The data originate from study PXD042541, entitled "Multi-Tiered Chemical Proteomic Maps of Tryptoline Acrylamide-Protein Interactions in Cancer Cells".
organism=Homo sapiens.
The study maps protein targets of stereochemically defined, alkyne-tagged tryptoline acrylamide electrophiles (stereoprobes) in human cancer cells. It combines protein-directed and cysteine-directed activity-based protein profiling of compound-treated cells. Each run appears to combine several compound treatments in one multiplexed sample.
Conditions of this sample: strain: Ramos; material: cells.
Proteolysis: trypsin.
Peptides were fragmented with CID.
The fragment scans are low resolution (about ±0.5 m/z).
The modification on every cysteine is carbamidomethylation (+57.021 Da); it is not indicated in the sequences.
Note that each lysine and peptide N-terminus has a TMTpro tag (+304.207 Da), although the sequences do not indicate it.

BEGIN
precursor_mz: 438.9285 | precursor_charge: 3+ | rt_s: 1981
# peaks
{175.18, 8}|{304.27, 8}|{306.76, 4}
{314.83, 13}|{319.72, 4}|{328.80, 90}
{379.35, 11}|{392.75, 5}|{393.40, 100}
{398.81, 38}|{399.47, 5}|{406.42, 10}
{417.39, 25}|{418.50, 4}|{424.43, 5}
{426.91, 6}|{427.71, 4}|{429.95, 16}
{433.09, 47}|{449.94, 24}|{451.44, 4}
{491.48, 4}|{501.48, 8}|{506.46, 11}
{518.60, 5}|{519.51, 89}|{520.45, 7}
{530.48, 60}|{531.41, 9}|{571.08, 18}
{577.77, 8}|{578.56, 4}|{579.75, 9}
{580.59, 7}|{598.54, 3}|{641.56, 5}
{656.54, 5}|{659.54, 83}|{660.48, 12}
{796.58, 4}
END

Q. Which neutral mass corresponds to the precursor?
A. By the relation M = (m/z − 1.00728) × 3, M is 1313.764 Da.

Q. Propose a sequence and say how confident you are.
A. TLHELLER
Certainty: confident, 99%
Other candidates: nothing close

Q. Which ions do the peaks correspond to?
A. 175.18 = y1, 304.27 = y2, 417.39 = y3, 530.48 = y4, 659.54 = y5, 796.58 = y6, 398.81 = y6²⁺, 406.42 = b1, 519.51 = b2, 656.54 = b3, 328.80 = b3²⁺, 393.40 = b4²⁺, 449.94 = b5²⁺, 506.46 = b6²⁺, 571.08 = b7²⁺, 501.48 = b2-H2O, 491.48 = a2, 433.09 = parent-H2O³⁺, 418.50 = y3 13C, 520.45 = b2 13C, 531.41 = y4 13C, 660.48 = y5 13C

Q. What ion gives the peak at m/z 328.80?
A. m/z 328.80: b3²⁺, the first 3 residues (TLH), charge 2+.

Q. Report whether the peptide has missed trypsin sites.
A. Missed sites: 0.

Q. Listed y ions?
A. y1, y2, y3, y4, y5 and y6.